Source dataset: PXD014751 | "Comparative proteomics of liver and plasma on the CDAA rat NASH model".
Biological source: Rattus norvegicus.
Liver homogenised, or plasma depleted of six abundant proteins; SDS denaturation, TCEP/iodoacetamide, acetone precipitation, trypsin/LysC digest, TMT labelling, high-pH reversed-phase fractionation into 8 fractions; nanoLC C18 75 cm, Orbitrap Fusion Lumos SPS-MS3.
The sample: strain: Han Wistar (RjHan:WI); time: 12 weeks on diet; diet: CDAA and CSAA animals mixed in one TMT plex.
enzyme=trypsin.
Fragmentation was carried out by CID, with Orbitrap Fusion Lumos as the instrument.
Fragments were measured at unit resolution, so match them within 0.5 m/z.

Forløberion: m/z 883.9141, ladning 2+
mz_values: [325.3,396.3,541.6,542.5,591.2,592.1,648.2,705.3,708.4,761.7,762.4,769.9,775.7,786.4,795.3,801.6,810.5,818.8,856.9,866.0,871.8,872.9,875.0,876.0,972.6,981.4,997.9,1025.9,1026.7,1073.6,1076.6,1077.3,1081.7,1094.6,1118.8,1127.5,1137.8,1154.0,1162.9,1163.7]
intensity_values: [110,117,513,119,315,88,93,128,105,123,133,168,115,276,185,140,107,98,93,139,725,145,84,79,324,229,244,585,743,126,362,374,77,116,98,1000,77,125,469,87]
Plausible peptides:
  (+229.16)-DNLTLWTSDSAGEE 65%
  something else 35%
Neutral mass: 1765.814 Da
Assigned peaks: {"795.3": "y8", "981.4": "y9", "1094.6": "y10", "786.4": "b5", "972.6": "b6", "1073.6": "b7", "875.0": "precursor-H2O^2+"}